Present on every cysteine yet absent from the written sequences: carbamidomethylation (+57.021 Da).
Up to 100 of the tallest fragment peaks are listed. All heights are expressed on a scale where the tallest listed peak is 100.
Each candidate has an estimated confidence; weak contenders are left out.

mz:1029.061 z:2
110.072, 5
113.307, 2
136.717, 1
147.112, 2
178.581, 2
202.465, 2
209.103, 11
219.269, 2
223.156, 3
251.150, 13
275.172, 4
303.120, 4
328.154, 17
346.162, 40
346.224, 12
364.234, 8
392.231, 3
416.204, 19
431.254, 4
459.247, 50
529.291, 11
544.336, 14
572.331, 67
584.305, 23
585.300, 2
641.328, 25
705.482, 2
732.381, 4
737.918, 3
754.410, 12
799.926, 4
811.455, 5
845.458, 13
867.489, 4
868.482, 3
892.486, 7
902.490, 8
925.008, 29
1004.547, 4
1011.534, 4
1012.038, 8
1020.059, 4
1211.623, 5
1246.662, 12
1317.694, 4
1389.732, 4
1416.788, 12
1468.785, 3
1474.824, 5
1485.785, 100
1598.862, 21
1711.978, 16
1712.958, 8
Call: AHHLLPAAGGQHLLGPPDGAK, probability 0.99
Modifications: none | Matched intensity: 76% | Species: Homo sapiens | Precursor neutral mass: 2056.107 Da
Peak identities:
  110.072 H immonium
  147.112 y1+
  209.103 b2+
  223.156 int HL-CO
  251.150 int HL
  275.172 y3+
  328.154 b3-H2O+
  346.162 b3+
  364.234 int HLL
  431.254 a4+
  459.247 b4+
  544.336 a5+
  572.331 b5+
  584.305 y6+
  641.328 y7+
  754.410 y8+
  811.455 b8+
  867.489 y9+
  868.482 b9+
  925.008 y19++
  1004.547 y10+
  1020.059 precursor-H2O++
  1246.662 y13+
  1317.694 y14+
  1416.788 b14+
  1485.785 y16+
  1598.862 y17+

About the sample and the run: The material is from Homo sapiens. MS2 fragmentation method: HCD.